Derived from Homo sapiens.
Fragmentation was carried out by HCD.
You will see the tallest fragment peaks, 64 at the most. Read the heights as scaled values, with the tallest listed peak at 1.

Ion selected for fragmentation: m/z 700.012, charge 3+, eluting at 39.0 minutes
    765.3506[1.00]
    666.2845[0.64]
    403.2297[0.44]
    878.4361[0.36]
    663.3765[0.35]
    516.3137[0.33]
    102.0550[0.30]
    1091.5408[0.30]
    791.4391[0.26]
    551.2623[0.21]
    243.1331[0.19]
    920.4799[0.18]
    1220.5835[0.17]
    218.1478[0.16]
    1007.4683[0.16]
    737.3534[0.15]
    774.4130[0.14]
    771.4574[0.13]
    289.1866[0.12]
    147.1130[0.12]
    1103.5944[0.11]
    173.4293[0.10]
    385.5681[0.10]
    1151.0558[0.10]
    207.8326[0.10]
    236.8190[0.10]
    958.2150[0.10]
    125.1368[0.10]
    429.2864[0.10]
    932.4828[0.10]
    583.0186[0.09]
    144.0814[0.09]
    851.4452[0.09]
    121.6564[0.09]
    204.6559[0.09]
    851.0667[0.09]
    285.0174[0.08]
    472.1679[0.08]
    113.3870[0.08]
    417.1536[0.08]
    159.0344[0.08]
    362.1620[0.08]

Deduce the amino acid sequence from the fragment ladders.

The uncharged mass of the precursor at m/z 700.012 (3+) is 2097.014 Da.

From the C-terminus, the y series, with water plus one proton (19.018) as its origin:
y1 147.1130: +128.0952 = K
y2 218.1478: +71.0348 = A
y3 289.1866: +71.0388 = A
y4 403.2297: +114.0431 = N
y5 516.3137: +113.0840 = L/I
y6 663.3765: +147.0628 = F
y7 791.4391: +128.0626 = Q
y8 920.4799: +129.0408 = E
y10 1091.5408: +171.0609 = a gap, perhaps G + N
y11 1220.5835: +129.0427 = E
Gap between the last y ion and the whole peptide (MH+): 877.44 = an unresolved gap

b ladder as read from the N-terminus, with a proton (1.007) as the base:
b? 666.2845: +665.2772 = an unresolved gap
b? 765.3506: +99.0661 = V
b? 878.4361: +113.0855 = L/I
b? 1007.4683: +129.0322 = E

Reading, N- to C-terminus: <gap 665.2772>VLE<gap 171.0609>EQFLNAAK (unresolved stretches are given as masses). Read L as L or I.

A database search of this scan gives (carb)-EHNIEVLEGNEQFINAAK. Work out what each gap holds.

665.2772: (carb)-EHNIE, 665.277 by calculation
171.0609: GN, 171.064 by calculation
Its calculated mass is 2097.013 Da, and the precursor gives 2097.014.

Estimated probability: 0.99
Fragment assignments:
m/z 102.0550: imm. E
m/z 147.1130: y1
m/z 218.1478: y2
m/z 243.1331: int IE
m/z 289.1866: y3
m/z 403.2297: y4
m/z 516.3137: y5
m/z 663.3765: y6
m/z 666.2845: b5
m/z 737.3534: a6
m/z 765.3506: b6
m/z 774.4130: y7-NH3
m/z 791.4391: y7
m/z 878.4361: b7
m/z 920.4799: y8
m/z 1007.4683: b8
m/z 1091.5408: y10
m/z 1220.5835: y11